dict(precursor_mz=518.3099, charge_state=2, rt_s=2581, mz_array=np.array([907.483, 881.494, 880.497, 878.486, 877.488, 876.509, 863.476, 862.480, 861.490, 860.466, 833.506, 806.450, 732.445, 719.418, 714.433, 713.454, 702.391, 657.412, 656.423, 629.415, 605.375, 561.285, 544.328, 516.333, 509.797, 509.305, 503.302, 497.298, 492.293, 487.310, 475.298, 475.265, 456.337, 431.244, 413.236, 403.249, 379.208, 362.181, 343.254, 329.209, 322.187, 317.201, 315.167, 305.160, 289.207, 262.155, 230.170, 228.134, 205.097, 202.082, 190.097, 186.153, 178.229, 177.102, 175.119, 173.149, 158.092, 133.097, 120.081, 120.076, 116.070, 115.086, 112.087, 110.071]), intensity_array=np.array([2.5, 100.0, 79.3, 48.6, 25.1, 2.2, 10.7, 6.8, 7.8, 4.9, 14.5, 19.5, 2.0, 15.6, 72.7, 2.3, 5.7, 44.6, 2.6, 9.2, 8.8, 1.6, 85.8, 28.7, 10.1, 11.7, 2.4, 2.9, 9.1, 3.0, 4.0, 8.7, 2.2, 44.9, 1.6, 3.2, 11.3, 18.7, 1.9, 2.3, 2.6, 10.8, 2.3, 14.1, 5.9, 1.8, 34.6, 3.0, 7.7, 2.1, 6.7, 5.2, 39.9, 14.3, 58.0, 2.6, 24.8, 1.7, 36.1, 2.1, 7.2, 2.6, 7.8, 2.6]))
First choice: (tmt)-SNLLGFR 0.98
PTMs: a TMT 6/10/11-plex tag on the N-terminus; Formula: C44[13C]4H79N12[15N]O12; Theoretical neutral mass: 1034.6076 Da; Bond coverage: 6 of 6; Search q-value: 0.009; Precursor neutral mass: 1034.605 Da
What each peak is:
mz,ion
175.119,y1 +R
322.187,y2 +F
379.208,y3 +G
492.293,y4 +L
605.375,y5 +L
719.418,y6 +N
317.201,b1 +(tmt)-S
431.244,b2 +N
544.328,b3 +L
657.412,b4 +L
714.433,b5 +G
158.092,y1-NH3
305.160,y2-NH3
362.181,y3-NH3
475.265,y4-NH3
702.391,y6-NH3
413.236,b2-H2O
289.207,a1
403.249,a2
516.333,a3
629.415,a4
509.305,p-H2O(2+)
509.797,p-NH3(2+)
177.102,int(GF-CO)
205.097,int(GF)
228.134,int(NL)
112.087,immonium R-NH3
120.081,immonium F
230.170,whole tag

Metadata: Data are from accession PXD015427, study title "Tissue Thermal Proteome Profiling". Sample species: Rattus norvegicus. Digestion: trypsin. Fragmentation by HCD; spectra measured on Q Exactive.